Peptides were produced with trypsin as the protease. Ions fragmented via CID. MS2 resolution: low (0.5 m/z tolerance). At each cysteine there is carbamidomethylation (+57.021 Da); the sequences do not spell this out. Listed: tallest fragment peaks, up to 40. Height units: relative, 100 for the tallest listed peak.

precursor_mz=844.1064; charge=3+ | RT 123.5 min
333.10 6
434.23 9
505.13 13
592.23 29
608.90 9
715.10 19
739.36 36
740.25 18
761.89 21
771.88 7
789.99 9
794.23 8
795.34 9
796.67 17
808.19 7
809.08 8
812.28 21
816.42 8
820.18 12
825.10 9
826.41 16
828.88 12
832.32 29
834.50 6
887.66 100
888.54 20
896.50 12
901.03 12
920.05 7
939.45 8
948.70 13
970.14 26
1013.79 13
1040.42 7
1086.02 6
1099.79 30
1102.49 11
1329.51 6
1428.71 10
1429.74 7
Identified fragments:
| m/z | ion |
|---|---|
| 333.10 | y3 +DAK |
| 434.23 | y4 +T |
| 505.13 | y5 +A |
| 592.23 | y6 +S |
| 739.36 | y7 +F |
| 939.45 | y9 +TV |
| 1102.49 | y10 +Y |
| 812.28 | b9 |
| 608.90 | b13^2+ |
| 1329.51 | b14 +L |
| 1428.71 | b15 +V |
| 715.10 | b15^2+ |
| 796.67 | b16^2+ +Y |
| 896.50 | b18^2+ +TV |
| 970.14 | b19^2+ +F |
| 1013.79 | b20^2+ +S |
| 1099.79 | b22^2+ +AT |
| 771.88 | y14-H2O^2+ |
| 794.23 | b9-H2O |
| 887.66 | b18-H2O^2+ |
| 740.25 | y7 isotope |
| 1429.74 | b15 isotope |
Proposed peptide: GDGLGAEIVGTFVLVYTVFSATDAK
Chance of being right: 0.90
PTMs: none
Theoretical neutral mass: 2529.3003 Da
Precursor mass error: -1.1 ppm
Share of listed intensity explained: 66%
Bonds covered: 10 of 24
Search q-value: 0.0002
Stretches of unproven order: G1-V9, G10-V13, T17-V18, D23-K25